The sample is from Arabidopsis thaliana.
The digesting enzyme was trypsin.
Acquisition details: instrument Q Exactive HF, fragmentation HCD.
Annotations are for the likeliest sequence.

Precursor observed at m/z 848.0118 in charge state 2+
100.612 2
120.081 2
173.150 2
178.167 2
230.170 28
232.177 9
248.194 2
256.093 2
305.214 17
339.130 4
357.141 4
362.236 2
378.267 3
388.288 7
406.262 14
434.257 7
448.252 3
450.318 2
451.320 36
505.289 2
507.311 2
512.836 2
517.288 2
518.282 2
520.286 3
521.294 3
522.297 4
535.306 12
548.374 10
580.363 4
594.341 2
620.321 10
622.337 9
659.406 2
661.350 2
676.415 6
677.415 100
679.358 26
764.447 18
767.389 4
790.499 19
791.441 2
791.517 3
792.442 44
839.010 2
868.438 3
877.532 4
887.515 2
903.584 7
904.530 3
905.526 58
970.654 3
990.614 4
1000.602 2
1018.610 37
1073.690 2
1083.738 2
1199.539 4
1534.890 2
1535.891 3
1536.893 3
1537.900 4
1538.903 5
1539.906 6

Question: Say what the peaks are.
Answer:
451.320  y1 +K[TMTpro]
580.363  y2 +E
677.415  y3 +P
790.499  y4 +L
903.584  y5 +L
1073.690  y7 +GI
406.262  b1 +[TMTpro]-T
535.306  b2 +E
622.337  b3 +S
679.358  b4 +G
792.442  b5 +I
905.526  b6 +L
1018.610  b7 +L
659.406  y3-H2O
661.350  b4-H2O
887.515  b6-H2O
1000.602  b7-H2O
378.267  a1
507.311  a2
594.341  a3
764.447  a5
877.532  a6
990.614  a7
839.010  precursor-H2O++
305.214  tag ion

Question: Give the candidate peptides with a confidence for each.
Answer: {"[TMTpro]-TESGILLPEK[TMTpro]": 0.99}
Probably mixed in: [TMTpro]-EADFTTDDM[Oxidation]ILSK[TMTpro]K[TMTpro] (3+), giving b3 620.321, b4 767.389, b5 868.438, y3 970.654, y4 1083.738, b8 1199.539